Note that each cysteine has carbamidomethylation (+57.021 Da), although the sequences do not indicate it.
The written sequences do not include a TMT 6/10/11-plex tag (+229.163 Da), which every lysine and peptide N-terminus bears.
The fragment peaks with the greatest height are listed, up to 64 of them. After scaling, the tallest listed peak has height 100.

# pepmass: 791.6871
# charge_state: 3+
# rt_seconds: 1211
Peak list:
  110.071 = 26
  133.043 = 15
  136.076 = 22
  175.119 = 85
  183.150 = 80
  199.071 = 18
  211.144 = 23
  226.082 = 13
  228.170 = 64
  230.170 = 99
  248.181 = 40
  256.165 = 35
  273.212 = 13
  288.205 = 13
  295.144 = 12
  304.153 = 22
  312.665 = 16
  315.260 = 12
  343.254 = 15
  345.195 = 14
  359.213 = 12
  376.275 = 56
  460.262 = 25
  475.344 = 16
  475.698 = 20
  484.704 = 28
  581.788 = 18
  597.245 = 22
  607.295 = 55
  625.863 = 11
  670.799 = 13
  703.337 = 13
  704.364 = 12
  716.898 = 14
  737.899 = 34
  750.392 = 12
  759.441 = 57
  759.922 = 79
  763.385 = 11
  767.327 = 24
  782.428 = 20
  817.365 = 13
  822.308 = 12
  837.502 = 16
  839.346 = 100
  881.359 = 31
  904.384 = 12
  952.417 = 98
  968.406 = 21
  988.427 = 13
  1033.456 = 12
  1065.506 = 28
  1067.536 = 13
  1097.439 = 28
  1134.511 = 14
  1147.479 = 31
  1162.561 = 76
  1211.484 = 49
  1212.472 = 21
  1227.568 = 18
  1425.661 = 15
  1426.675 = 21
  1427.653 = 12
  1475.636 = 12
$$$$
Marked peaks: y1 +R at 175.119 | y4 +CFD at 597.245 | y6 +NQ at 839.346 | y7 +I at 952.417 | y8 +I at 1065.506 | y9 +P at 1162.561 | y9^2 at 581.788 | y11^2 +EN at 703.337 | b1 +E at 359.213 | b2 +T at 460.262 | b3 +M[Oxidation] at 607.295 | b4 +C at 767.327 | b5 +N at 881.359 | b6 +S at 968.406 | b7 +E at 1097.439 | b8 +N at 1211.484 | y6-NH3 at 822.308 | y12-NH3 at 1475.636 | b5-CH4SO at 817.365 | imm(C(cam)) at 133.043 | whole tag at 230.170
Top candidate: ETM[Oxidation]CNSENPIINQCFDR (confidence 0.99)
Formula: C93[13C]4H154N27[15N]O35S3
Protein match: Unconventional myosin-Ic (MYO1C, Q5ZLA6)
Protein positions: 537-553
Taxon: Gallus gallus

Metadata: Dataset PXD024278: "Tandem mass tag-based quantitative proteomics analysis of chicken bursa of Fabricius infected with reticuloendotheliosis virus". Sample species: Gallus gallus. Conditions of this sample: strain: specific-pathogen-free chicken; material: bursa of Fabricius; fraction: 5. Protease: trypsin. Mass spectrometer: Q Exactive Plus. Fragmentation method: HCD.